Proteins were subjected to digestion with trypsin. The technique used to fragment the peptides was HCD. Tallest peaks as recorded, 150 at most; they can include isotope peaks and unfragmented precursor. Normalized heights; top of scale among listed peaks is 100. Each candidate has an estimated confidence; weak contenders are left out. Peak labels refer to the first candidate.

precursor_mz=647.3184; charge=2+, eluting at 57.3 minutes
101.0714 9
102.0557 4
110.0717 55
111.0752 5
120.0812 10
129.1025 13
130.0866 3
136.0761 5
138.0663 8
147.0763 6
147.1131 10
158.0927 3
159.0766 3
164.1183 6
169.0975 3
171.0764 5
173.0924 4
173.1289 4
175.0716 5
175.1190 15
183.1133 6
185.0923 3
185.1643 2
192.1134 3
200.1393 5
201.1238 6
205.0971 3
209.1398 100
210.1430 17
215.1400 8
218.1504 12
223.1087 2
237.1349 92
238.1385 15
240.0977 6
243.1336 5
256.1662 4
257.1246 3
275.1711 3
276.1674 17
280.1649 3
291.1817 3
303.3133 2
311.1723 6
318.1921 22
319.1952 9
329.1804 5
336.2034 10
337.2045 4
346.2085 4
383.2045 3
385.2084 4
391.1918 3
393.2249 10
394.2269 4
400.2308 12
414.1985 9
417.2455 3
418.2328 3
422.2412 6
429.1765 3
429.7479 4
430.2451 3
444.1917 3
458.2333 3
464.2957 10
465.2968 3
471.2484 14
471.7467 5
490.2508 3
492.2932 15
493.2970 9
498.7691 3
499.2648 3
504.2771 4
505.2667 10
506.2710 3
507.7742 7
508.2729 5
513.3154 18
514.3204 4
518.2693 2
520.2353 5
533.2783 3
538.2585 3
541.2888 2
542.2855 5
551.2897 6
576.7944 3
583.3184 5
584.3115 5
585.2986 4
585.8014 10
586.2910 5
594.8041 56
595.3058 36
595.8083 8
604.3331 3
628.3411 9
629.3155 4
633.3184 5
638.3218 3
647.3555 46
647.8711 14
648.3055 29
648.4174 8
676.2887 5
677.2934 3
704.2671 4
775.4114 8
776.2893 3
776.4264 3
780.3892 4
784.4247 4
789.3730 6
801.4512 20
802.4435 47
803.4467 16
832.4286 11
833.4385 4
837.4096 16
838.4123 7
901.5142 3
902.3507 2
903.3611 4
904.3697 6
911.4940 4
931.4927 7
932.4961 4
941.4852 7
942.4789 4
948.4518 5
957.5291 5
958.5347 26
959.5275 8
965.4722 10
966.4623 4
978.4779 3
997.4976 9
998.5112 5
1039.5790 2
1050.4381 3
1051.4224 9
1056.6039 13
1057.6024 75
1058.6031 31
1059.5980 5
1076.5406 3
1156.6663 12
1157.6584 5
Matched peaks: y1 +R = 175.1190, y2 +T = 276.1674, y3 +D = 391.1918, y4 +E = 520.2353, y5 +I = 633.3184, y6 +F = 780.3892, y7 +G = 837.4096, y8 +Q = 965.4722, b2 +VT = 201.1238, b3 +Q = 329.1804, y1-NH3 = 158.0927, y8-NH3 = 948.4518, y9-H2O^2+ = 538.2585, b2-H2O = 183.1133, b3-H2O = 311.1723, a2 = 173.1289, precursor-H2O^2+ = 638.3218, imm. Q = 101.0714, imm. E = 102.0557, imm. F = 120.0812, y7 13C = 838.4123
Assignment: VTQQGFIEDTR - 90%
Formula: C55H88N16O20; Calculated monoisotopic mass: 1292.6361 Da; Bond coverage: 9 of 10; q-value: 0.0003; Observed mass: 1292.622 Da